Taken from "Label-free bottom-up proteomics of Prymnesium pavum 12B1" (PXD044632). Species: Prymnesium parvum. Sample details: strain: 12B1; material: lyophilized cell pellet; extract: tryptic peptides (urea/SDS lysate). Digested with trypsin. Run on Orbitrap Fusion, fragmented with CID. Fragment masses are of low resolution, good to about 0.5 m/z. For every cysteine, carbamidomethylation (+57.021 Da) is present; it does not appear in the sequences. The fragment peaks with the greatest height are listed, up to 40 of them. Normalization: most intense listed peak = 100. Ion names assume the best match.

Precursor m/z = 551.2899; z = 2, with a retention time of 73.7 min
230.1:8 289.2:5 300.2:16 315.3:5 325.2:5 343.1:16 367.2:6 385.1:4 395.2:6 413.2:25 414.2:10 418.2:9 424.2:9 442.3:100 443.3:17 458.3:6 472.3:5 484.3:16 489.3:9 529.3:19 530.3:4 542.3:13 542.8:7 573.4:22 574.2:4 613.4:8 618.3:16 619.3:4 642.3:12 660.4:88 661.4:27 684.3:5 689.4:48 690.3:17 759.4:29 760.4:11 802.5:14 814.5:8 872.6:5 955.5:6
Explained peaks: 289.2: y3 +AAK | 418.2: y4 +E | 489.3: y5 +A | 618.3: y6 +E | 689.4: y7 +A | 802.5: y8 +L | 458.3: y9++ +L | 300.2: b3 +ADL | 413.2: b4 +L | 484.3: b5 +A | 613.4: b6 +E | 684.3: b7 +A | 955.5: b10 +EAA | 472.3: y5-NH3 | 395.2: b4-H2O | 385.1: a4 | 542.3: precursor-H2O++ | 619.3: y6 isotope | 690.3: y7 isotope
Rank 1: ADLLAEAEAAK (99%)
Theoretical neutral mass: 1100.5714 Da
Precursor error: -5.5 ppm
Matched intensity: 36%
Bonds covered: 8 of 10
From protein: Cilia- and flagella-associated protein 36 (AB1Y20_014720, A0AB34IDY0)
Residues: 428-438